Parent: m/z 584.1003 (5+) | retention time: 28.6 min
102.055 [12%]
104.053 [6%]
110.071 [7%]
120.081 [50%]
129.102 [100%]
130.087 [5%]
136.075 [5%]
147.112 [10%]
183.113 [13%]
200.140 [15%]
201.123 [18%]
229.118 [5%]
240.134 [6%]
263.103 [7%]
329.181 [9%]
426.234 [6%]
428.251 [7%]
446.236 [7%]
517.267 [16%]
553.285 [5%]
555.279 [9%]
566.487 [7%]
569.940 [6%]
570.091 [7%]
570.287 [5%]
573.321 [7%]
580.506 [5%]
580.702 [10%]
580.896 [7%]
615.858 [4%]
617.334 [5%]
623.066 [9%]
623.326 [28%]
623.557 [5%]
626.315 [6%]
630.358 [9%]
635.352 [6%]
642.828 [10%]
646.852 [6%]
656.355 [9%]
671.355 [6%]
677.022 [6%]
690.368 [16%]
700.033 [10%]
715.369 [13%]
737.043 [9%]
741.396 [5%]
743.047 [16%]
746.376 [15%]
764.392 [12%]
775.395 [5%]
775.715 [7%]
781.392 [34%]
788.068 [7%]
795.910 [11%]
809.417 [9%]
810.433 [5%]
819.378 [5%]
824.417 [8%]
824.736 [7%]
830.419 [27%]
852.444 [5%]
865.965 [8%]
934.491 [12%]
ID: KEPAEAFDQYQKLIDRHPDSPLYR
Match probability: 0.90
PTMs: none
Monoisotopic mass: 2915.4566 Da
Mass error: +2.9 ppm
Cleavages seen: 7 of 23
Measured neutral mass: 2915.465 Da
Marked peaks: 635.352: y5, 741.396: y12++, 677.022: y16+++, 715.369: y17+++, 764.392: y18+++, 788.068: y19+++, 426.234: b4, 555.279: b5, 626.315: b6, 617.334: y5-H2O, 240.134: b2-H2O, 102.055: immonium E, 110.071: immonium H, 120.081: immonium F, 136.075: immonium Y

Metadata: The biological source of the sample is Akkermansia muciniphila ATCC BAA-835. Sample details: strain: MucT (ATCC BAA-835); material: cells; medium: basal medium; treatment: vehicle control; time: 12 h. Peptides were produced with trypsin as the protease. Mass spectrometer: Orbitrap Exploris 480. Fragmentation method: HCD.